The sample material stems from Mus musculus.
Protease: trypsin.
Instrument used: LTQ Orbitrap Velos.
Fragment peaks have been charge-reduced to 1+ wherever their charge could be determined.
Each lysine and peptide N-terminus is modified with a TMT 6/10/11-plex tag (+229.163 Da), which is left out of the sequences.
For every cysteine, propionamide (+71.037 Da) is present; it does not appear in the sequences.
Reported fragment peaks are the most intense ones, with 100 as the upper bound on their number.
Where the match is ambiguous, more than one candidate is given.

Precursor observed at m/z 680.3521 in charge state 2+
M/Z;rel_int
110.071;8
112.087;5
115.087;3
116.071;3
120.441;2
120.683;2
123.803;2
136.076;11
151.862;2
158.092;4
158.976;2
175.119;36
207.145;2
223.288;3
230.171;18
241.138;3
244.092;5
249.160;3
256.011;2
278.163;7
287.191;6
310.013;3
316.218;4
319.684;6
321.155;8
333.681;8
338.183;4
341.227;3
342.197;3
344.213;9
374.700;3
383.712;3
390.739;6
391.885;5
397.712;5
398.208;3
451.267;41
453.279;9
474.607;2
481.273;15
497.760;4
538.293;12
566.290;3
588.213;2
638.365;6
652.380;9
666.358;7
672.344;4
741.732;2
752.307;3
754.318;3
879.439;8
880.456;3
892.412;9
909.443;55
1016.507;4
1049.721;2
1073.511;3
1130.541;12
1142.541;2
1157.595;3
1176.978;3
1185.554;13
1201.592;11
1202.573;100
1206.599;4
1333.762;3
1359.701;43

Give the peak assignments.
H immonium	110.07
R-NH3 immonium	112.09
Y immonium	136.08
y1-NH3	158.09
y1	175.12
tag ion	230.17
QD internal	244.09
b1	287.19
a2	316.22
y2-NH3	321.16
b5++	333.68
y2	338.18
b2	344.21
b6++	397.71
y3	451.27
a3	453.28
b3	481.27
b4	538.29
y4	566.29
b5	666.36
y7	879.44
b7-NH3	892.41
b7	909.44
y8	1016.51
y9	1073.51
p	1359.70

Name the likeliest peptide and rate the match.
GGHGQQDLYR
Estimated confidence: very high
Next best: -

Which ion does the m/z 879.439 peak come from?
Ion y7 is the peak at m/z 879.439: the last 7 residues (GQQDLYR), charge 1+.

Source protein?
TBC1 domain family member 10B (Tbc1d10b, Q8BHL3), residues 407 to 416.